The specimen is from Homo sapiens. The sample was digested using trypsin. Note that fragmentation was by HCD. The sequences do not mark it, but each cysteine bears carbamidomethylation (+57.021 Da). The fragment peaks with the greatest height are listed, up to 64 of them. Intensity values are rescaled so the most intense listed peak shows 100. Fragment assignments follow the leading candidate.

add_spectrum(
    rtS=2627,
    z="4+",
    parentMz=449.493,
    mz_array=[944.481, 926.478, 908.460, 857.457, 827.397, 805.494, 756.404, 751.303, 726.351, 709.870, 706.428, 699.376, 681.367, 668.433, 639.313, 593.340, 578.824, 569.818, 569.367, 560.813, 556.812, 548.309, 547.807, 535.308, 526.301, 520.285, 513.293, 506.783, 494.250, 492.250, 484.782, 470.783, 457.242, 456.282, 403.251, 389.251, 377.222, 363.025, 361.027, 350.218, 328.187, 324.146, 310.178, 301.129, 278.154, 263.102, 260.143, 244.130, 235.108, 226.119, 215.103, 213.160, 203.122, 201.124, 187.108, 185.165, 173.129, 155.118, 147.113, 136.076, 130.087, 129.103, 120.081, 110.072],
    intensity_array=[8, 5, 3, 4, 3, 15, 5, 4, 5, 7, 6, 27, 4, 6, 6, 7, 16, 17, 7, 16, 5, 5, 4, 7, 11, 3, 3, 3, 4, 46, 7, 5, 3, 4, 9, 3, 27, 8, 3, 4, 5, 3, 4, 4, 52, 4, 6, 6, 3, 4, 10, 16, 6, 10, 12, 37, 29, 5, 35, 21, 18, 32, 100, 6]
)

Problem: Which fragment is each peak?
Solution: 147.11 (y1 +K), 278.15 (y2 +M), 377.22 (y3 +V), 492.25 (y4 +D), 639.31 (y5 +F), 726.35 (y6 +S), 827.40 (y7 +T), 213.16 (b2 +VL), 328.19 (b3 +D), 456.28 (b4 +K), 569.37 (b5 +I), 668.43 (b6 +V), 805.49 (b7 +H), 403.25 (b7²⁺), 484.78 (b8²⁺ +Y), 535.31 (b9²⁺ +T), 578.82 (b10²⁺ +S), 709.87 (b12²⁺ +FD), 129.10 (y1-H2O), 130.09 (y1-NH3), 260.14 (y2-H2O), 310.18 (b3-H2O), 526.30 (b9-H2O²⁺), 569.82 (b10-H2O²⁺), 185.17 (a2), 187.11 (int(DV-CO)), 215.10 (int(DV)), 235.11 (int(SF)), 244.13 (int(DK)), 263.10 (int(FD)), 301.13 (int(HY)), 350.22 (int(IVH)), 110.07 (H immonium), 120.08 (F immonium), 136.08 (Y immonium)

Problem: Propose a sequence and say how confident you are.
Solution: VLDKIVHYTSFDVMK (prob. 99%)

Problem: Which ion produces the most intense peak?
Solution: Assignment for m/z 120.081: F immonium, i.e. the immonium ion of phenylalanine.

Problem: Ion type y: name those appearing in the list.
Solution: y1, y2, y3, y4, y5, y6 and y7.

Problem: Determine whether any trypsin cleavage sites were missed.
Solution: Count: 1. Location: after K4.